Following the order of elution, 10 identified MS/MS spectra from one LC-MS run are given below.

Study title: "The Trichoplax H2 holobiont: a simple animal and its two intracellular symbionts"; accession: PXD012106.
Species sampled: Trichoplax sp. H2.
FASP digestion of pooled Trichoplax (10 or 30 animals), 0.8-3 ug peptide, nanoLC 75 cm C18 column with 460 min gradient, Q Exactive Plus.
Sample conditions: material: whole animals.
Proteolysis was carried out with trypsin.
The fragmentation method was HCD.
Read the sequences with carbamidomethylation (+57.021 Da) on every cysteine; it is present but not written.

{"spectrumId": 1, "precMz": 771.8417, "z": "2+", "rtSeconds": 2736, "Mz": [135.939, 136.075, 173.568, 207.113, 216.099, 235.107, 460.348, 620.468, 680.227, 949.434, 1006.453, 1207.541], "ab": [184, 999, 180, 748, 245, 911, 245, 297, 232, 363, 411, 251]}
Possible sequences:
1. YATNSGPAQTEM[+15.9949]EK	90%
Explained peaks: immonium Y (136.075) | a2 (207.113) | internal-TN (216.099) | b2 (235.107) | y8 (949.434) | y9 (1006.453) | y11 (1207.541)

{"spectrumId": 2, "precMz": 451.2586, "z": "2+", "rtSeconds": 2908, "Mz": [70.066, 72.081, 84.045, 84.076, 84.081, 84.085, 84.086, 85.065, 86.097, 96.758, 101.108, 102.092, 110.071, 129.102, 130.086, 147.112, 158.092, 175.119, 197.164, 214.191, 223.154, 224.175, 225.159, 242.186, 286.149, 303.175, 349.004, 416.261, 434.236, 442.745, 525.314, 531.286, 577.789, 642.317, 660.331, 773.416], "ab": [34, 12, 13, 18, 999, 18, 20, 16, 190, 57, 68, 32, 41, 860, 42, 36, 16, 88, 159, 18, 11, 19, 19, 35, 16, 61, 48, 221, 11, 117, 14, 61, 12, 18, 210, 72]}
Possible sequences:
1. KIEDLGAR	99%
Explained peaks: immonium E-H2O (84.045) | immonium K-NH3 (84.081) | immonium L/I (86.097) | a1 (101.108) | y1-NH3 (158.092) | y1 (175.119) | a2 (214.191) | b2-H2O (224.175) | b2-NH3 (225.159) | b2 (242.186) | y3-NH3 (286.149) | y3 (303.175) | y4 (416.261) | prec-NH3++ (442.745) | y5 (531.286) | y6-H2O (642.317) | y6 (660.331) | y7 (773.416)

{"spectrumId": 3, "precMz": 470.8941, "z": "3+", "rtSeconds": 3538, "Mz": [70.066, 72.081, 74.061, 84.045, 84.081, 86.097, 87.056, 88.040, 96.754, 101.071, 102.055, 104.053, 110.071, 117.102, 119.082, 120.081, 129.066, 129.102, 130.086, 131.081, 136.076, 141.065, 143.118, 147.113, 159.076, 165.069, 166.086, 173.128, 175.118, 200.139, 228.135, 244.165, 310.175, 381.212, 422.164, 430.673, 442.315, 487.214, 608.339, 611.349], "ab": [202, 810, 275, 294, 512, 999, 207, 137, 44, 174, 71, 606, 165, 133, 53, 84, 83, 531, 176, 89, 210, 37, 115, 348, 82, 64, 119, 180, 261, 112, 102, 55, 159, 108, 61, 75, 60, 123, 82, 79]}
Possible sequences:
1. KEDNMGQNLAYK	90%
Explained peaks: y1++ (74.061) | immonium E-H2O (84.045) | immonium K-NH3 (84.081) | immonium L/I (86.097) | immonium N (87.056) | immonium D (88.040) | immonium Q (101.071) | immonium E (102.055) | immonium M (104.053) | y1-H2O (129.102) | y1-NH3 (130.086) | immonium Y (136.076) | y1 (147.113) | y2 (310.175) | y3 (381.212) | b4 (487.214) | y5 (608.339)

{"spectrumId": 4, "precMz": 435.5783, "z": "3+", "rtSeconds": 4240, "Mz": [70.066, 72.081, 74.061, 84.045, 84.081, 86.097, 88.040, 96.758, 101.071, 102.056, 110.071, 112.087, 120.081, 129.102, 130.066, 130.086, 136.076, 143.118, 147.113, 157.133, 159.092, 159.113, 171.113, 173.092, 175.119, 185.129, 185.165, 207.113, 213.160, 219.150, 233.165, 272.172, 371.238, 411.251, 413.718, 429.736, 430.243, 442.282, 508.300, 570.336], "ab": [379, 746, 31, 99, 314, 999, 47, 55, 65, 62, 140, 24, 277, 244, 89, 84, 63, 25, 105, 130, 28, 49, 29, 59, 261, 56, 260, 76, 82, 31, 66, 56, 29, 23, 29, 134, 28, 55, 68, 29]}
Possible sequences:
1. VLFSPTKSPNSK	85%
2. other	15%
Explained peaks: immonium P (70.066) | immonium V (72.081) | y1++ (74.061) | immonium K-NH3 (84.081) | immonium L/I (86.097) | immonium F (120.081) | y1-H2O (129.102) | y1-NH3 (130.086) | y1 (147.113) | a2 (185.165) | b2 (213.160) | y8++ (429.736)

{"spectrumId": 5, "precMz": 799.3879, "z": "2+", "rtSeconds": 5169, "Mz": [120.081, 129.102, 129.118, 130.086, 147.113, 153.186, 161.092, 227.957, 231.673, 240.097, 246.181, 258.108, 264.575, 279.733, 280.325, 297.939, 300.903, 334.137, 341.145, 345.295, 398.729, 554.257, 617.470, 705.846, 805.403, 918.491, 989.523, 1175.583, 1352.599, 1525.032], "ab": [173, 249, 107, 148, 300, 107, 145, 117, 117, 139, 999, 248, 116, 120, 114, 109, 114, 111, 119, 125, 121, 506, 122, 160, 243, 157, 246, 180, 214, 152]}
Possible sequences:
1. TSSFGEALSDNKDVK	90%
Explained peaks: immonium F (120.081) | y1-H2O (129.102) | y1-NH3 (130.086) | y1 (147.113) | a2 (161.092) | y2 (246.181) | b3-H2O (258.108) | internal-FGE (334.137) | y7 (805.403) | y8 (918.491) | y9 (989.523) | y11 (1175.583) | b13 (1352.599)

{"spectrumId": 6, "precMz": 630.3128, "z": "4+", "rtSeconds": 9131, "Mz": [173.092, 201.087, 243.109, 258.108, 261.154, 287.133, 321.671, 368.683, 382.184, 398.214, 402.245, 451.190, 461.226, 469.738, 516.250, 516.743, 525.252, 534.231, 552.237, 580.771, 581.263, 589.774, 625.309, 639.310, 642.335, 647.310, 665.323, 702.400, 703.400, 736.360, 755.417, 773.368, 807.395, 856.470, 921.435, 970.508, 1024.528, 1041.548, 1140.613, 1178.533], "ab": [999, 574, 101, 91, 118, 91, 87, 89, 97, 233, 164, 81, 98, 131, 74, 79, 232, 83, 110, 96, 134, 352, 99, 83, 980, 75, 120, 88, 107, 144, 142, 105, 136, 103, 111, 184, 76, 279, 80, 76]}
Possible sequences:
1. AEPSEHTIAANQEVANTLPFHNK	90%
Explained peaks: a2 (173.092) | b2 (201.087) | internal-NQ (243.109) | internal-QE (258.108) | y2 (261.154) | internal-ANT (287.133) | y5++ (321.671) | internal-PFH (382.184) | y3 (398.214) | internal-PSEH (451.190) | internal-PSEHT (552.237) | y5-NH3 (625.309) | y5 (642.335) | internal-PSEHTI (665.323) | y6 (755.417) | y7 (856.470) | y8 (970.508) | y9-NH3 (1024.528) | y9 (1041.548) | y10 (1140.613)

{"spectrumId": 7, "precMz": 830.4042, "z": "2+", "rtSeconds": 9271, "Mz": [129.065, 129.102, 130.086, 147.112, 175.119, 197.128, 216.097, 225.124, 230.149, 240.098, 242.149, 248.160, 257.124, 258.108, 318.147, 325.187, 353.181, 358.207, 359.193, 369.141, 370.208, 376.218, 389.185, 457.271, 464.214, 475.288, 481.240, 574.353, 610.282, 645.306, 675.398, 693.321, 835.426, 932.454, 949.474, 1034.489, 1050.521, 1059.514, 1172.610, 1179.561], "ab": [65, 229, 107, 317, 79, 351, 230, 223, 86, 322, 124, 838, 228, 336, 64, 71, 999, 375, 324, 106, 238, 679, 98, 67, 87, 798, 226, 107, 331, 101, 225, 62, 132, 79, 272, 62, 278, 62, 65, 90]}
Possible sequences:
1. [-17.0265]-QLQQETNCTVVQTK	99%
Explained peaks: y1-H2O (129.102) | y1-NH3 (130.086) | y1 (147.112) | a2 (197.128) | internal-TN (216.097) | b2 (225.124) | y2-H2O (230.149) | internal-QE-H2O (240.098) | internal-LQ (242.149) | y2 (248.160) | internal-QQ (257.124) | internal-QE (258.108) | a3 (325.187) | b3 (353.181) | y3-H2O (358.207) | y3-NH3 (359.193) | internal-LQQ (370.208) | y3 (376.218) | y4-H2O (457.271) | b4-NH3 (464.214) | y4 (475.288) | b4 (481.240) | y5 (574.353) | b5 (610.282) | y11-H2O++ (645.306) | y6 (675.398) | b6-H2O (693.321) | y7 (835.426) | y8-NH3 (932.454) | y8 (949.474) | y9 (1050.521) | y10 (1179.561)

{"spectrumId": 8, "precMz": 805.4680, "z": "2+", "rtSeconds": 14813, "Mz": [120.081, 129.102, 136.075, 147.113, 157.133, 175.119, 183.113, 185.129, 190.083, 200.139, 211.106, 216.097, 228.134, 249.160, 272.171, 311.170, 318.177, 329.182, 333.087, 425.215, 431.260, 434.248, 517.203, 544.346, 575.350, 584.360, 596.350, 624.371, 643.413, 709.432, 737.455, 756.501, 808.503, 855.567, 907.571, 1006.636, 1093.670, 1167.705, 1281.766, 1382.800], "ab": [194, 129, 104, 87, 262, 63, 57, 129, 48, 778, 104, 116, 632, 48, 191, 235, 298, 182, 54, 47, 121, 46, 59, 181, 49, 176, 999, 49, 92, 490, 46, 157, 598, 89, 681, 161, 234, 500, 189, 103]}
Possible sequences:
1. NLTNPNTVIVLIGNK	99%
Explained peaks: y1-H2O (129.102) | y1 (147.113) | a2 (200.139) | b2-NH3 (211.106) | internal-TN (216.097) | b2 (228.134) | b3-H2O (311.170) | y3 (318.177) | b3 (329.182) | b4-H2O (425.215) | y4 (431.260) | y5 (544.346) | y11-H2O++ (575.350) | y11++ (584.360) | internal-PNTVIV (624.371) | y6 (643.413) | y7 (756.501) | y8 (855.567) | y11 (1167.705) | y12 (1281.766) | y13 (1382.800)

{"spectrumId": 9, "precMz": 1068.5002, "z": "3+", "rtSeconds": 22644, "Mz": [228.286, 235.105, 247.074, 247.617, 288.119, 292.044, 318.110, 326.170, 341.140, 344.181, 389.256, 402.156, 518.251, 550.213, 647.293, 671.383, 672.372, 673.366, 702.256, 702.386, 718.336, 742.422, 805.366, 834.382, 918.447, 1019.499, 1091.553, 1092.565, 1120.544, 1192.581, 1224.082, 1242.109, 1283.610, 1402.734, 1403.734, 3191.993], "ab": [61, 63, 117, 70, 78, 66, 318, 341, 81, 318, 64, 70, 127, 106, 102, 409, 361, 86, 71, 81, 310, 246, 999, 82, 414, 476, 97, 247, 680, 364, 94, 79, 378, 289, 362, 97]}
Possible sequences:
1. ITEICENLKDFGAADNEYTTISAEDIDR	90%
Explained peaks: internal-SAE (288.119) | b3-H2O (326.170) | b3 (344.181) | y4 (518.251) | y5 (647.293) | y6 (718.336) | y7 (805.366) | y8 (918.447) | y9 (1019.499) | y10 (1120.544) | y11 (1283.610)

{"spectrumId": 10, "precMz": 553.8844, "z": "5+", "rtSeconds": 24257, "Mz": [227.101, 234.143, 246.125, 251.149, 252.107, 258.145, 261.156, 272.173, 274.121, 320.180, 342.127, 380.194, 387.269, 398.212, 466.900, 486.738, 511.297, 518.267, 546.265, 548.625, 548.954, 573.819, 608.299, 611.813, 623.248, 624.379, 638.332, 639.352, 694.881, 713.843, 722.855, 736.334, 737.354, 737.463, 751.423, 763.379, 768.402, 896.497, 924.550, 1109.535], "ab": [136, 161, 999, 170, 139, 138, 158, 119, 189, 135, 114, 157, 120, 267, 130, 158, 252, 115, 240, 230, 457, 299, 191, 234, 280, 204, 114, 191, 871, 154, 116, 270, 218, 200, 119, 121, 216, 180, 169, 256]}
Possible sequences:
1. ARKPFPDCVSGATGVIPEDHLFHSK	90%
Explained peaks: y2 (234.143) | internal-TGV (258.145) | internal-PED (342.127) | b7-NH3++ (398.212) | b8++ (486.738) | y4 (518.267) | y9-H2O++ (546.265) | b11++ (608.299) | y10++ (611.813) | b14-H2O++ (713.843) | b14++ (722.855) | b15-H2O++ (763.379) | y6 (768.402) | y9 (1109.535)